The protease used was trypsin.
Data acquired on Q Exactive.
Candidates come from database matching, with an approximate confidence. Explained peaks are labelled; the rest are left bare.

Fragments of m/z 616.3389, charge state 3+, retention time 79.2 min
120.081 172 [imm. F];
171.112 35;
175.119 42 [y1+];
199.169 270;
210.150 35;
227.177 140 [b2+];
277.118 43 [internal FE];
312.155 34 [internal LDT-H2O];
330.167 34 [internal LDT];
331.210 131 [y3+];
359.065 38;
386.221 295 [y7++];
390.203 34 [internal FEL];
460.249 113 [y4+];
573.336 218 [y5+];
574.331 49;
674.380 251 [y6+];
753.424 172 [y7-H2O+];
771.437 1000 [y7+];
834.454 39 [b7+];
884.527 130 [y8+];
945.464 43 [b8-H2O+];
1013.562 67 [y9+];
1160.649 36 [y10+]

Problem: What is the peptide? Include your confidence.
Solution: ILLDTMFELPTLEGVR
Certainty: very high, 99%

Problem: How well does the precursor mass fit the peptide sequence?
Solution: The m/z should be 616.3376 in theory, so the error is +2.1 ppm.

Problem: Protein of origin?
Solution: ATP-dependent Clp protease ATP-binding subunit ClpX (clpX, Q9L7X5), residues 378 to 393.

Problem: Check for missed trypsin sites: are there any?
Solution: Zero missed sites.